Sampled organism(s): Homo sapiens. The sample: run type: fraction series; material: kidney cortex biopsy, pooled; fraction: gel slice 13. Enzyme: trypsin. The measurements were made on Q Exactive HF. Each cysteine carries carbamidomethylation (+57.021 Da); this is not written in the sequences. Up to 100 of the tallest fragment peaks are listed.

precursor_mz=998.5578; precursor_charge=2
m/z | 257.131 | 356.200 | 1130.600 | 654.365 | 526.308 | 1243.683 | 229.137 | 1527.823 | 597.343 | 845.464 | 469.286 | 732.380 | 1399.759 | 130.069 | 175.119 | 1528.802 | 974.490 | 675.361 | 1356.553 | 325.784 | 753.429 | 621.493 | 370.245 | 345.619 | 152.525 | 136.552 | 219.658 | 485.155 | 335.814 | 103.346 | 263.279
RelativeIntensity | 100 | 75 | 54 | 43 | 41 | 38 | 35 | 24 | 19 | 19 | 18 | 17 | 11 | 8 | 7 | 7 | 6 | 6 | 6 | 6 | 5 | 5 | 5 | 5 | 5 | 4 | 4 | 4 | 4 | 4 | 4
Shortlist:
1) (+26)-MVVIGAGVIGVELGSVWQR, 90%
PTMs: an acetaldehyde adduct on the N-terminus
Theoretical neutral mass: 1995.0976 Da
Precursor mass error: +1.7 ppm
Intensity explained: 88%
Bonds covered: 12 of 18
Measured neutral mass: 1995.101 Da
Fragment assignments: 130.069 a1 | 175.119 y1 | 229.137 a2 | 257.131 b2 | 356.200 b3 | 469.286 b4 | 526.308 b5 | 597.343 b6 | 654.365 b7 | 675.361 y5 | 732.380 y6 | 753.429 b8 | 845.464 y7 | 1130.600 y10 | 1243.683 y11 | 1399.759 y13 | 1527.823 y15